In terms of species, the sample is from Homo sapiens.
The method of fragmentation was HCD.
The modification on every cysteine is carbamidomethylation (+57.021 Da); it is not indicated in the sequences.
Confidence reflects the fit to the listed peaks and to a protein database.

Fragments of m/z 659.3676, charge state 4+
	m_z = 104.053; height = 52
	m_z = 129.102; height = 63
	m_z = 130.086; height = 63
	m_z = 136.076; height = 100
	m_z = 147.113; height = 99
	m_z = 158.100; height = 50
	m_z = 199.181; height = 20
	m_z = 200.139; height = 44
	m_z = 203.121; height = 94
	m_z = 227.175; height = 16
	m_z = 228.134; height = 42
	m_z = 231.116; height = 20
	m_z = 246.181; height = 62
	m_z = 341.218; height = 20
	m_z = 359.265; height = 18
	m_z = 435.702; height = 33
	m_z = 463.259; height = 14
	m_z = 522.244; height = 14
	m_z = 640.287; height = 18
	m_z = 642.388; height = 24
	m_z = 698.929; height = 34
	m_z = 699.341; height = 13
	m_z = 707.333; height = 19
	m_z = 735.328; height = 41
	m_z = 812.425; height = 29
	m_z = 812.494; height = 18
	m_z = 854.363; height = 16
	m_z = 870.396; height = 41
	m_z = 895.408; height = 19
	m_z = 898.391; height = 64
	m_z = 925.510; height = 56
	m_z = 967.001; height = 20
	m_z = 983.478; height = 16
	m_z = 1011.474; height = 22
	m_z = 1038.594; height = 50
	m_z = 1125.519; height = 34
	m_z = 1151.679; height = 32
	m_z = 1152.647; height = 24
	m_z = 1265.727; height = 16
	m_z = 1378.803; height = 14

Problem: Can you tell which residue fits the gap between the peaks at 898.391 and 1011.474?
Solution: They sit 113.083 apart, and that matches leucine or isoleucine (L/I) (residue mass 113.084).

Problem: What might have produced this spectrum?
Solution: MVSRCTYLNILLQTRSPEILVK
Confidence: secure
Could also be: none close

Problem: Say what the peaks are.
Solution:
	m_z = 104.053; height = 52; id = immonium M
	m_z = 129.102; height = 63; id = y1-18
	m_z = 130.086; height = 63; id = y1-17
	m_z = 136.076; height = 100; id = immonium Y
	m_z = 147.113; height = 99; id = y1
	m_z = 158.100; height = 50; id = ?
	m_z = 199.181; height = 20; id = internal IL-28
	m_z = 200.139; height = 44; id = internal LN-28
	m_z = 203.121; height = 94; id = a2
	m_z = 227.175; height = 16; id = internal IL
	m_z = 228.134; height = 42; id = internal LN
	m_z = 231.116; height = 20; id = b2
	m_z = 246.181; height = 62; id = y2
	m_z = 341.218; height = 20; id = internal LNI
	m_z = 359.265; height = 18; id = y3
	m_z = 435.702; height = 33; id = ?
	m_z = 463.259; height = 14; id = ?
	m_z = 522.244; height = 14; id = ?
	m_z = 640.287; height = 18; id = ?
	m_z = 642.388; height = 24; id = y11(2+)
	m_z = 698.929; height = 34; id = y12(2+)
	m_z = 699.341; height = 13; id = ?
	m_z = 707.333; height = 19; id = a6
	m_z = 735.328; height = 41; id = b6
	m_z = 812.425; height = 29; id = ?
	m_z = 812.494; height = 18; id = y14(2+)
	m_z = 854.363; height = 16; id = ?
	m_z = 870.396; height = 41; id = a7
	m_z = 895.408; height = 19; id = ?
	m_z = 898.391; height = 64; id = b7
	m_z = 925.510; height = 56; id = ?
	m_z = 967.001; height = 20; id = ?
	m_z = 983.478; height = 16; id = a8
	m_z = 1011.474; height = 22; id = b8
	m_z = 1038.594; height = 50; id = ?
	m_z = 1125.519; height = 34; id = b9
	m_z = 1151.679; height = 32; id = ?
	m_z = 1152.647; height = 24; id = ?
	m_z = 1265.727; height = 16; id = ?
	m_z = 1378.803; height = 14; id = ?

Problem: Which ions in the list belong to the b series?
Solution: b2, b6, b7, b8 and b9.